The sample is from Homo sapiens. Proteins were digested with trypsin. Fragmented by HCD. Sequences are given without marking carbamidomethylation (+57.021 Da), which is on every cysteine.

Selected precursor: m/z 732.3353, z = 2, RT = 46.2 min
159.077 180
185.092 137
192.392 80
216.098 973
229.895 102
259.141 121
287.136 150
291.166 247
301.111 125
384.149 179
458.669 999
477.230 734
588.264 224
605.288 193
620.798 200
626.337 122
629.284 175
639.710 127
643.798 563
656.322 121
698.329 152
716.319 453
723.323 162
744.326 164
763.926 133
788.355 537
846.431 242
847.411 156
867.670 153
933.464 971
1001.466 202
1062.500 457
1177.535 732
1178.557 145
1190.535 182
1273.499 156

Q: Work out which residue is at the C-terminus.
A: Lysine, i.e. K.

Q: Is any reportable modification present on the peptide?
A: Yes, the peptide is modified: deamidation on Q6.

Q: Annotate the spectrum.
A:
y3 +GSK 291.166
y5 +GE 477.230
y6 +Q 605.288
y8 +LQ 846.431
y9 +S 933.464
y10 +Q(deam) 1062.500
y11 +D 1177.535
b2 +TG 159.077
b3 +G 216.098
b4 +A 287.136
y6-NH3 588.264
y7-NH3 716.319
b5-H2O 384.149
a4 259.141
precursor-H2O^2 723.323

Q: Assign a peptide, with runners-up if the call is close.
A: TGGADQ(deam)SLQQGEGSK
Probability: 99%

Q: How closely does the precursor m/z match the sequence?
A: Calculated m/z: 732.3341; error: +1.7 ppm.